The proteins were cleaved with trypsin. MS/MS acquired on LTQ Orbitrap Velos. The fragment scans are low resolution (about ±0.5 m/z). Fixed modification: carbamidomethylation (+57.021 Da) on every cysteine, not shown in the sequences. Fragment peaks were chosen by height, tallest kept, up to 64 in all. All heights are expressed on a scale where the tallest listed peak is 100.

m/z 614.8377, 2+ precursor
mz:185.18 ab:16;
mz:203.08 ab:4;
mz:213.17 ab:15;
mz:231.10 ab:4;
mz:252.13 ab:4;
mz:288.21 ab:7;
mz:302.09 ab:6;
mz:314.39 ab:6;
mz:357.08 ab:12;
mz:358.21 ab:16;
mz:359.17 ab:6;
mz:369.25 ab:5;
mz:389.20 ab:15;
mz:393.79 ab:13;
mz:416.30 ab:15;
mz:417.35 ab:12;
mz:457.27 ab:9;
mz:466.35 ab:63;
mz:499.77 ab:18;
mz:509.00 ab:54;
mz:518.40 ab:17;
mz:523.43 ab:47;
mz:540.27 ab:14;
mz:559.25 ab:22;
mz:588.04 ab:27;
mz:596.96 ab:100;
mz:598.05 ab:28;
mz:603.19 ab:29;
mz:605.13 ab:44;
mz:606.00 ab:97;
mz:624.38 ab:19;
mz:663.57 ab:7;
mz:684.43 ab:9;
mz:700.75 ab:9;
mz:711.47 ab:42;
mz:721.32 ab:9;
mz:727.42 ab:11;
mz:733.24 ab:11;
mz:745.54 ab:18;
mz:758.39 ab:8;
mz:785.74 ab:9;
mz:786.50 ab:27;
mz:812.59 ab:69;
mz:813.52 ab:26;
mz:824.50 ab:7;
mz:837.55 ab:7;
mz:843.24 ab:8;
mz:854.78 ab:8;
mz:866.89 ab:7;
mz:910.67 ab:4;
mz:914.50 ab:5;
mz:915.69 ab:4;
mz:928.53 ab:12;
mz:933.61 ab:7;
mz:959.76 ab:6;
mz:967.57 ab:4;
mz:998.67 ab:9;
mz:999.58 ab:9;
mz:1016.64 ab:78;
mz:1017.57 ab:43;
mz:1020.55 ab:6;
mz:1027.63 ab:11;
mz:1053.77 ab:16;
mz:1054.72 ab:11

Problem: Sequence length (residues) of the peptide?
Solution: Length: 12 residues.

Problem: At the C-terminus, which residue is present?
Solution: That is arginine (R).

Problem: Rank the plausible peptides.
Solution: LVGFTSTGPPPR (0.99)

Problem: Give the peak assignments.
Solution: {"parent-H2O^2+": 606.00, "y10": 1016.64, "y8": 812.59, "y4": 466.35, "y10^2+": 509.00, "y5": 523.43, "y10 M+1": 1017.57, "y7": 711.47, "y8 M+1": 813.52, "y6": 624.38, "b8-H2O": 745.54, "b5": 518.40, "a2": 185.18, "b2": 213.17, "b4": 417.35, "y3": 369.25, "b3-H2O": 252.13}

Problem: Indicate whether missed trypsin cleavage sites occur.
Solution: No, none.

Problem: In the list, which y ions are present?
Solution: y3, y4, y5, y6, y7, y8 and y10.

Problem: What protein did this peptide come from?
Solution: Aminomethyltransferase (A9PF34, Populus trichocarpa), residues 325 to 336; number of other genes with the same peptide: 4.